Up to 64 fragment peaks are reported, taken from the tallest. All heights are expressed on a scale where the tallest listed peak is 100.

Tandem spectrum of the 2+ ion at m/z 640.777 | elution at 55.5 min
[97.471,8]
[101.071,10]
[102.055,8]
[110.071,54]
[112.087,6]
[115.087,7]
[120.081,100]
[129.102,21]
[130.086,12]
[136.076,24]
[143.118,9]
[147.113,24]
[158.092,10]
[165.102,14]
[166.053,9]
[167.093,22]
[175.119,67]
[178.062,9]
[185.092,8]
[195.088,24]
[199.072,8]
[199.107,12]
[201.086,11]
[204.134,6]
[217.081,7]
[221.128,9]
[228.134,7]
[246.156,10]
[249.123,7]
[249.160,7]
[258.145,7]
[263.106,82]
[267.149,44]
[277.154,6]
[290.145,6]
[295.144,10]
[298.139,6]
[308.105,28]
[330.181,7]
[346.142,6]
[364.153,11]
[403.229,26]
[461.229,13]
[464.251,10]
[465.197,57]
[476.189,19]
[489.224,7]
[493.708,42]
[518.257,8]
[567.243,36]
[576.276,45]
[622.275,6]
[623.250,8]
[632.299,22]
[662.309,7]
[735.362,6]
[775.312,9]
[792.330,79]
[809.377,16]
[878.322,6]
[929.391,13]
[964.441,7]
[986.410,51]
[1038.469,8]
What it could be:
#1 FFGHC(cam)NDLDR - 0.99
Elemental formula: C55H77N17O17S; Calculated mass: 1279.5404 Da; Explained intensity: 57%; Cleavages seen: 9 of 9; Protein: COX assembly mitochondrial protein 2 homolog (Cmc2, Q8K199); Position in protein: 33-42; Species: Mus musculus; Residues the ladder does not order: none
Fragment annotation:
m/z 110.071: immonium H
m/z 112.087: immonium R-NH3
m/z 120.081: immonium F
m/z 158.092: y1-NH3
m/z 167.093: internal GH-CO
m/z 175.119: y1
m/z 195.088: internal GH
m/z 267.149: a2
m/z 290.145: y2
m/z 295.144: b2
m/z 403.229: y3
m/z 461.229: a4
m/z 465.197: y7²⁺
m/z 489.224: b4
m/z 493.708: y8²⁺
m/z 518.257: y4
m/z 567.243: y9²⁺
m/z 632.299: y5
m/z 792.330: y6
m/z 878.322: b7
m/z 929.391: y7
m/z 986.410: y8

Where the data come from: Source species: Mus musculus. Sample conditions: genotype: wild type. Digestion protease: trypsin. Precursors were fragmented using HCD; instrument: Q Exactive Plus.